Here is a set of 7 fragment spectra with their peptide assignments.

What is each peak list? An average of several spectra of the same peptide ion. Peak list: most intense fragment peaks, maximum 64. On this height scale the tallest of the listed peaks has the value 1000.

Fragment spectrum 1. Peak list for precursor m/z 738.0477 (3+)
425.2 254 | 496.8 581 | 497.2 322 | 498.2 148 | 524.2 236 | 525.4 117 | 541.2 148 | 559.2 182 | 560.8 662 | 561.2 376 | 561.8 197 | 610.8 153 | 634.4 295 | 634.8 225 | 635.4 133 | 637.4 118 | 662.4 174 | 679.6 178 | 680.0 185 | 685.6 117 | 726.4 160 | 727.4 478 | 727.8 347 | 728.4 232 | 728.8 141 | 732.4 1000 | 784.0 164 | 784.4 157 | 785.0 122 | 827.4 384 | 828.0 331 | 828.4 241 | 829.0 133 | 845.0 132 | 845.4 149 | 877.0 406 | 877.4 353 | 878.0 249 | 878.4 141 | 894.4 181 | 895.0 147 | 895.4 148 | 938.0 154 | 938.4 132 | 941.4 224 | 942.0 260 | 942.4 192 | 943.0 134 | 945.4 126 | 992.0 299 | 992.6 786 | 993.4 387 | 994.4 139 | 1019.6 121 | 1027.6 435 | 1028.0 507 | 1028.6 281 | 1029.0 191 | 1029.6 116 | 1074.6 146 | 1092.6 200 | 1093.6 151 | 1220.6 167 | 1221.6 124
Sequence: SAATEVSLWFKPEELVSYR
Assignment confidence: high
Could also be: none close
Peak identities: 425.2 y3 | 524.2 y4 | 637.4 y5 | 992.6 y8 | 496.8 y8++ | 560.8 y9++ | 634.4 y10++ | 727.4 y11++ | 784.0 y12++ | 827.4 y13++ | 877.0 y14++ | 941.4 y15++ | 992.0 y16++ | 1028.0 y17++ | 685.6 y17+++ | 559.2 b6 | 945.4 b9 | 1092.6 b10 | 1220.6 b11 | 610.8 b11++ | 845.0 b15++ | 894.4 b16++ | 938.0 b17++ | 1019.6 b18++ | 541.2 b6-H2O | 732.4 precursor-H2O+++ | 993.4 y8 13C | 1093.6 b10 13C | 1221.6 b11 13C

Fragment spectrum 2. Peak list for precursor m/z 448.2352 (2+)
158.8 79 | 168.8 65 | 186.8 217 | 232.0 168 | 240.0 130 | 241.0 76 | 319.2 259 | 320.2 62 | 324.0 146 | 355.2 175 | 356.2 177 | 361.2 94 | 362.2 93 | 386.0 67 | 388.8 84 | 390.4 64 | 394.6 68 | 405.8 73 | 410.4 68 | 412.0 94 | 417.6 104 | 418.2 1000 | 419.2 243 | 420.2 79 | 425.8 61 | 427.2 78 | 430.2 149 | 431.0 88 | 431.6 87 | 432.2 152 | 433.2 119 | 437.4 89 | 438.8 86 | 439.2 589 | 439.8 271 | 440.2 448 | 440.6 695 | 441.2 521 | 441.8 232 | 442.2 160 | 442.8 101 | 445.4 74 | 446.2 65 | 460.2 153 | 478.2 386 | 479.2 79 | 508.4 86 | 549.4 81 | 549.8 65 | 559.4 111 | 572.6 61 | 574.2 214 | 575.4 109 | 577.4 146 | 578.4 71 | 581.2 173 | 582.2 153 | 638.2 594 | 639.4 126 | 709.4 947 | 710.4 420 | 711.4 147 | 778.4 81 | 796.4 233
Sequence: VSAGYVSGR
Assignment confidence: high
Could also be: none close
Peak identities: 232.0 y2 | 319.2 y3 | 418.2 y4 | 581.2 y5 | 638.2 y6 | 709.4 y7 | 355.2 y7++ | 796.4 y8 | 478.2 b5 | 577.4 b6 | 240.0 b3-H2O | 460.2 b5-H2O | 439.2 precursor-H2O++ | 419.2 y4 13C | 479.2 b5 13C | 578.4 b6 13C | 710.4 y7 13C

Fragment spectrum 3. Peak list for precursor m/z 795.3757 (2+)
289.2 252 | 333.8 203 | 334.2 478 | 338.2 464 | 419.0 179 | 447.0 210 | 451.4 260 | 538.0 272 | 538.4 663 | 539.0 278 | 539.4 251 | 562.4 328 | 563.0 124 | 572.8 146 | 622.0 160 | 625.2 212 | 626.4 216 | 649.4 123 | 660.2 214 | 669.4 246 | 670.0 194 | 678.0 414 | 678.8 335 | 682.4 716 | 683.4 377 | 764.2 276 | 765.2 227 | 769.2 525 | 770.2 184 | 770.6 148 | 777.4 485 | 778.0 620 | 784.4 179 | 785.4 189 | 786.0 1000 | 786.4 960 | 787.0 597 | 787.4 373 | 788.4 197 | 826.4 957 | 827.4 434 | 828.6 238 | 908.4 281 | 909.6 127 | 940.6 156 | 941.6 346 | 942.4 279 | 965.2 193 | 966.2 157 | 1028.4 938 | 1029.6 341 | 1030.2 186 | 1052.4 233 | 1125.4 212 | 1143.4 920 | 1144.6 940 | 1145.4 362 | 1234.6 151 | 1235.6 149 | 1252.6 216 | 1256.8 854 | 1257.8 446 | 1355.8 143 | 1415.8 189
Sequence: YAVLDSDGSGSSLYR
Assignment confidence: high
Could also be: none close
Peak identities: 338.2 y2 | 451.4 y3 | 538.4 y4 | 625.2 y5 | 682.4 y6 | 769.2 y7 | 826.4 y8 | 941.6 y9 | 1028.4 y10 | 1143.4 y11 | 1256.8 y12 | 1355.8 y13 | 334.2 b3 | 562.4 b5 | 649.4 b6 | 764.2 b7 | 908.4 b9 | 1052.4 b11 | 1252.6 b13 | 1415.8 b14 | 1234.6 b13-H2O | 786.0 precursor-H2O++ | 683.4 y6 13C | 770.2 y7 13C | 827.4 y8 13C | 909.6 b9 13C | 1029.6 y10 13C | 1257.8 y12 13C

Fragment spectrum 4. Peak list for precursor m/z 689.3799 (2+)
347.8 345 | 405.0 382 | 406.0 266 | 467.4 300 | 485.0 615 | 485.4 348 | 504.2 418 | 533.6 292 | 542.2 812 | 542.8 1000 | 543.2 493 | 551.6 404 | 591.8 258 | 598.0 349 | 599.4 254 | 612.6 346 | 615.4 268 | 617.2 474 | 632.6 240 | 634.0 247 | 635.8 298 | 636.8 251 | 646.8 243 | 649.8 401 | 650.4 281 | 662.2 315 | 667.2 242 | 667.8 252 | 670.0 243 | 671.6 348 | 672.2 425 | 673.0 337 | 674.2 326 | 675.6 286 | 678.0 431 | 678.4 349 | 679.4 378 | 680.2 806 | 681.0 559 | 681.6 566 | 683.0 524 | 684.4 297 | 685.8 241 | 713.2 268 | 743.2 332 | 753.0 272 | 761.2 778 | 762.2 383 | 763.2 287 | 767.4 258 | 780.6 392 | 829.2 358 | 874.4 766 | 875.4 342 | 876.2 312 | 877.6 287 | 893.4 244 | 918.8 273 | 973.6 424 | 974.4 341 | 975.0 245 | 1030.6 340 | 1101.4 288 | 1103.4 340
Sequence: YIQVIYLHSNK
Assignment confidence: high
Could also be: none close
Peak identities: 485.0 y4 | 598.0 y5 | 761.2 y6 | 874.4 y7 | 973.6 y8 | 1101.4 y9 | 405.0 b3 | 504.2 b4 | 617.2 b5 | 893.4 b7 | 1030.6 b8 | 680.2 precursor-H2O++ | 762.2 y6 13C | 875.4 y7 13C

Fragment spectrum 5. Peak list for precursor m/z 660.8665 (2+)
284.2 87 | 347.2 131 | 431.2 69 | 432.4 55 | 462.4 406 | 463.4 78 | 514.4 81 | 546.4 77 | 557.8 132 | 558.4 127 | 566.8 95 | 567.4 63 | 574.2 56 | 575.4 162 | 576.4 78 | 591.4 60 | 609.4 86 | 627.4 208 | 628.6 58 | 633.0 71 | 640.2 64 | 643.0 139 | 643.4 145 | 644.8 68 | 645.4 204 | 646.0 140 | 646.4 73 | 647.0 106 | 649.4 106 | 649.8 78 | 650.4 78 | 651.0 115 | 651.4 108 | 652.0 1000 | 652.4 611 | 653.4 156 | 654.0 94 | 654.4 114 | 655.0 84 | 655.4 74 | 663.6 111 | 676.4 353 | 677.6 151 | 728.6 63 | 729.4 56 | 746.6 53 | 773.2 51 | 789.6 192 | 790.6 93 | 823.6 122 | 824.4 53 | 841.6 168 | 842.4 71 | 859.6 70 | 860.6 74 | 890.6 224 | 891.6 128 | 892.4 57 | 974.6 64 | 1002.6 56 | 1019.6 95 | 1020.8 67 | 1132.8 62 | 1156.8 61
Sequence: STLETLTIDTVK
Assignment confidence: high
Could also be: none close
Peak identities: 347.2 y3 | 462.4 y4 | 575.4 y5 | 676.4 y6 | 789.6 y7 | 890.6 y8 | 1019.6 y9 | 1132.8 y10 | 566.8 y10++ | 431.2 b4 | 645.4 b6 | 859.6 b8 | 974.6 b9 | 558.4 y5-NH3 | 1002.6 y9-NH3 | 284.2 b3-H2O | 514.4 b5-H2O | 627.4 b6-H2O | 841.6 b8-H2O | 1156.8 b11-H2O | 652.0 precursor-H2O++ | 463.4 y4 13C | 576.4 y5 13C | 628.6 b6-H2O 13C | 677.6 y6 13C | 790.6 y7 13C | 842.4 b8-H2O 13C | 891.6 y8 13C

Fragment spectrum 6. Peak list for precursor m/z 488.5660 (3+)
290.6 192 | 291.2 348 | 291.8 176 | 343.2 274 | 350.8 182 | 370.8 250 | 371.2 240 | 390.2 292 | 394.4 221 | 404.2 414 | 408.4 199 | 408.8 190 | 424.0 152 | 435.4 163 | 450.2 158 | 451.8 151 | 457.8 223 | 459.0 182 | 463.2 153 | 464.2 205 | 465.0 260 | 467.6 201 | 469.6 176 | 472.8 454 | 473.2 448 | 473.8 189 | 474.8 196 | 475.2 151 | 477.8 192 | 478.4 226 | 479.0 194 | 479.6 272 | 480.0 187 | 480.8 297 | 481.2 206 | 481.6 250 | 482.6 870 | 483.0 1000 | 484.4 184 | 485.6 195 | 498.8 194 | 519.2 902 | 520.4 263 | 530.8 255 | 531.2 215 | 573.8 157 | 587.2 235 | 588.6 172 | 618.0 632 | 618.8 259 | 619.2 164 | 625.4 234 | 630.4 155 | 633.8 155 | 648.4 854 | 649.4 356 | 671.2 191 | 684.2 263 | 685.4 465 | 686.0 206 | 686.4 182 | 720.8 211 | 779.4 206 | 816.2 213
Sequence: VVHSFDMEDIGSK
Assignment confidence: fairly high
Could also be: none close
Peak identities: 291.2 y3 | 404.2 y4 | 519.2 y5 | 648.4 y6 | 779.4 y7 | 390.2 y7++ | 685.4 b6 | 343.2 b6++ | 408.8 b7++ | 473.2 b8++ | 530.8 b9++ | 483.0 precursor-H2O+++ | 649.4 y6 13C

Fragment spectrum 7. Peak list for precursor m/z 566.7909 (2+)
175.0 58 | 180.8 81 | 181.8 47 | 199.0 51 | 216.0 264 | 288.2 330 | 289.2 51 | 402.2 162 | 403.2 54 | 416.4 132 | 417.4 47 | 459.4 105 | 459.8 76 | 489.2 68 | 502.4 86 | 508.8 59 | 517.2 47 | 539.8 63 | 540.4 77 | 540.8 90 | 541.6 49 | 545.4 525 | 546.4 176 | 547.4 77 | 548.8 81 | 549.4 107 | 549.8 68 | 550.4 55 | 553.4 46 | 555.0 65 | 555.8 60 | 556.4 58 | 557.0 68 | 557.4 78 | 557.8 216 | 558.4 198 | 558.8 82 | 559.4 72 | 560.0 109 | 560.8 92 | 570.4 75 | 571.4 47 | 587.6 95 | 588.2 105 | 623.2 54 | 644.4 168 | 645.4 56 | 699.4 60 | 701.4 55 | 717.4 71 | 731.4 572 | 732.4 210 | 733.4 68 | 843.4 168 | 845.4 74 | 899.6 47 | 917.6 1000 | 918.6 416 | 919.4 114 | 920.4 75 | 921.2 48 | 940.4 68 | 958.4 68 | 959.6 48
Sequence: SQWSVEQLR
Assignment confidence: high
Could also be: none close
Peak identities: 175.0 y1 | 288.2 y2 | 416.4 y3 | 545.4 y4 | 644.4 y5 | 731.4 y6 | 917.6 y7 | 459.4 y7++ | 216.0 b2 | 402.2 b3 | 489.2 b4 | 588.2 b5 | 717.4 b6 | 845.4 b7 | 958.4 b8 | 899.6 y7-H2O | 199.0 b2-NH3 | 570.4 b5-H2O | 699.4 b6-H2O | 940.4 b8-H2O | 557.8 precursor-H2O++ | 403.2 b3 13C | 417.4 y3 13C | 546.4 y4 13C | 645.4 y5 13C | 732.4 y6 13C | 918.6 y7 13C | 959.6 b8 13C

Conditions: The analysed material came from Danio rerio. Dissociation method: CID. Fragment masses are of low resolution, good to about 0.5 m/z.